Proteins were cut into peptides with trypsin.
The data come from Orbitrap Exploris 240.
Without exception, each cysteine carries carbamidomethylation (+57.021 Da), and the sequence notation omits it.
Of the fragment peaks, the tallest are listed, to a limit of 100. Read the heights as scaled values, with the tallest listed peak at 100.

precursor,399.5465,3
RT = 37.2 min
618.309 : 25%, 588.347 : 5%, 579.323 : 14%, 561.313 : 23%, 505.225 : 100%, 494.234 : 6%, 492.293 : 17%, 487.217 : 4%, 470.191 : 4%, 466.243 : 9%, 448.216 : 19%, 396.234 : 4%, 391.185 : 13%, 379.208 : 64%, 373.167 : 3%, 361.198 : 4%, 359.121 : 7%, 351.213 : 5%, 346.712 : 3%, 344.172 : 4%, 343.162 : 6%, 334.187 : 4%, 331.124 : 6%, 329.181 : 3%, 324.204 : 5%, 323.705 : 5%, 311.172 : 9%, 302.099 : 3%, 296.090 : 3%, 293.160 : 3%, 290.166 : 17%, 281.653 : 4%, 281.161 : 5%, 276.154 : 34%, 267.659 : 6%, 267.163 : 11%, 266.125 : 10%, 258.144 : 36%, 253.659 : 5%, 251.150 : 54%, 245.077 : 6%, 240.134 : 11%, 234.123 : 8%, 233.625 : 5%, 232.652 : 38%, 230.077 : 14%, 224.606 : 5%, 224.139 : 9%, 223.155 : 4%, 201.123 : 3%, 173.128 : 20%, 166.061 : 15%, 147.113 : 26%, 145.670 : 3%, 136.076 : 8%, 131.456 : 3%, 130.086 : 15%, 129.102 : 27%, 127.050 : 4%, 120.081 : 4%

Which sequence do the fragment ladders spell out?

Converting the precursor at m/z 399.5465 (3+) to neutral mass gives 1195.618 Da.

Start at 19.018 (water plus a proton) and follow the y series from the C-terminus:
y1 147.113: +128.095 = K
y2 276.154: +129.041 = E
y3 391.185: +115.031 = D
y? 505.225: +114.040 = perhaps N, or G + G
y? 618.309: +113.084 = L/I
Taking the last y ion from MH+ leaves 578.32 = a gap (residues unknown)

b ions in order from the N-terminus, measured from a proton (1.007):
b2 251.150: +250.143 = perhaps H + L/I (order unknown)
b3 379.208: +128.058 = Q
b4 492.293: +113.085 = L/I
b5 579.323: +87.030 = S

Sequence with mass gaps: [gap 250.143]QLSL[gap 114.040]DEK. Read L as L or I.

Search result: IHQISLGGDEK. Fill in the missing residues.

250.143 = IH (calculated 250.143)
114.040 = GG (calculated 114.043)
The whole peptide comes to 1195.620 Da, against 1195.618 measured.

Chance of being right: 99%
Fragment assignments: {"129.102": "y1-H2O+", "130.086": "y1-NH3+", "147.113": "y1+", "173.128": "internal IS-CO", "201.123": "internal IS", "223.155": "a2+", "224.606": "y4++", "230.077": "internal GGD", "245.077": "internal DE", "251.150": "b2+", "258.144": "y2-H2O+", "266.125": "internal HQ", "276.154": "y2+", "281.161": "b5-H2O++", "281.653": "b5-NH3++", "290.166": "b5++", "302.099": "internal GDE", "311.172": "internal QIS-H2O", "329.181": "internal QIS", "343.162": "internal LGGD", "344.172": "y7-H2O++", "346.712": "b6++", "351.213": "a3+", "359.121": "internal GGDE", "361.198": "b3-H2O+", "379.208": "b3+", "391.185": "y3+", "466.243": "internal HQIS", "487.217": "y5-H2O+", "492.293": "b4+", "505.225": "y5+", "561.313": "b5-H2O+", "579.323": "b5+", "618.309": "y6+"}